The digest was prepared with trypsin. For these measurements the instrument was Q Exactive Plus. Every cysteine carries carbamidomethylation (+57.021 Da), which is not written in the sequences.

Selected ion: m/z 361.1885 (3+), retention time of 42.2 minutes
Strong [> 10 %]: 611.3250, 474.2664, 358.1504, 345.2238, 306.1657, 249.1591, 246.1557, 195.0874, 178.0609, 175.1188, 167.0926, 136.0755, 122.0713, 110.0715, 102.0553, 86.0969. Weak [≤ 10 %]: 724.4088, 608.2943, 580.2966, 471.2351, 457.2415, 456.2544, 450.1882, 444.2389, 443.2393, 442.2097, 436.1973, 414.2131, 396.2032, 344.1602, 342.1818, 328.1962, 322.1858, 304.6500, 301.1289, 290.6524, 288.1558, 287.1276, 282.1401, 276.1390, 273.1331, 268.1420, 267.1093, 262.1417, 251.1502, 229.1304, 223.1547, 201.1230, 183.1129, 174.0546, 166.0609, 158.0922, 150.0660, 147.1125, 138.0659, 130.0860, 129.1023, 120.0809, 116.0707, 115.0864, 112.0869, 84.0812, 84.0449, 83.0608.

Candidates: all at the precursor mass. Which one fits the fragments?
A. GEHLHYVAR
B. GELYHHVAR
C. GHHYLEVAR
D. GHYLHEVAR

D fits best.

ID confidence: 99%
Peak identities: immonium E-H2O at 84.0449 | immonium L/I at 86.0969 | immonium E at 102.0553 | immonium H at 110.0715 | immonium R-NH3 at 112.0869 | immonium Y at 136.0755 | y1-NH3 at 158.0922 | a2 at 167.0926 | y1 at 175.1188 | b2 at 195.0874 | int LH-CO at 223.1547 | y2-NH3 at 229.1304 | y2 at 246.1557 | int LH at 251.1502 | int HE at 267.1093 | int HY-CO at 273.1331 | int HY at 301.1289 | b5++ at 304.6500 | y5++ at 306.1657 | y3-NH3 at 328.1962 | y8+++ at 342.1818 | y3 at 345.2238 | b3 at 358.1504 | int HYL at 414.2131 | a4 at 443.2393 | y7++ at 444.2389 | y4-H2O at 456.2544 | y4-NH3 at 457.2415 | b4 at 471.2351 | y4 at 474.2664 | a5 at 580.2966 | b5 at 608.2943 | y5 at 611.3250 | y6 at 724.4088